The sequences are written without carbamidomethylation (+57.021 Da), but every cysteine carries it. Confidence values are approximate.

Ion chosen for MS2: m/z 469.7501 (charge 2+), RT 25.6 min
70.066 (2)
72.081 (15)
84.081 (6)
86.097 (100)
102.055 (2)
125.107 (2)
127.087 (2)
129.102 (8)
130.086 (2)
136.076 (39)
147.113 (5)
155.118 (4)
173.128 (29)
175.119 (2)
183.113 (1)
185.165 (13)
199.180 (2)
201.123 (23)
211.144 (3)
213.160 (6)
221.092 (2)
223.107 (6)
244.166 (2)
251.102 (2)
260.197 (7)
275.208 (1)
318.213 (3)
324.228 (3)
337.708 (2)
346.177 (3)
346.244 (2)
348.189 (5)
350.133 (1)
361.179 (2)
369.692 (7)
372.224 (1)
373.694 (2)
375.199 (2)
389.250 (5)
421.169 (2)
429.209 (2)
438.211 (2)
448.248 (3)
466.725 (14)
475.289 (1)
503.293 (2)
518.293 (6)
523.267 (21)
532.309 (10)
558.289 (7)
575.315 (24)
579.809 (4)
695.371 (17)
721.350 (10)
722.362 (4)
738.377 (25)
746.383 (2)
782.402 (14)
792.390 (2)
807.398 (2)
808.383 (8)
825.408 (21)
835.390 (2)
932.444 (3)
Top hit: LSYGEAK(carb)K, probable, 90%
Formula: C41H67N11O14
Precursor mass error: -1.3 ppm
Share of listed intensity explained: 67%
Bond coverage: 7 of 7
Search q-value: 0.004
From protein: Double-stranded RNA-specific adenosine deaminase (ADAR, P55265)
Location: 1180-1187
Species: Homo sapiens
Neutral mass: 937.486 Da
Order not fixed by the main ion series: none
Peak assignments:
ion	m/z
immonium K-17	84.081
immonium L/I	86.097
immonium E	102.055
y1-18	129.102
y1-17	130.086
immonium Y	136.076
y1	147.113
a2	173.128
b2-18	183.113
b2	201.123
internal-YG	221.092
internal-SY-28	223.107
internal-SY	251.102
y2	318.213
b3-18	346.177
internal-YGE	350.133
y6-17^2	361.179
y6^2	369.692
y3-17	372.224
y3	389.250
internal-YGEA	421.169
internal-GEAK(carb)	429.209
y4	518.293
y5-17	558.289
y5	575.315
y6-17	721.350
y6	738.377
b7	792.390
y7-18	807.398
y7-17	808.383
y7	825.408

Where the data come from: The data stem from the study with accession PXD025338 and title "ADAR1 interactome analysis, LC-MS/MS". Source organism: Homo sapiens. Protease: trypsin. For these measurements the instrument was Q Exactive and fragmentation was done by HCD.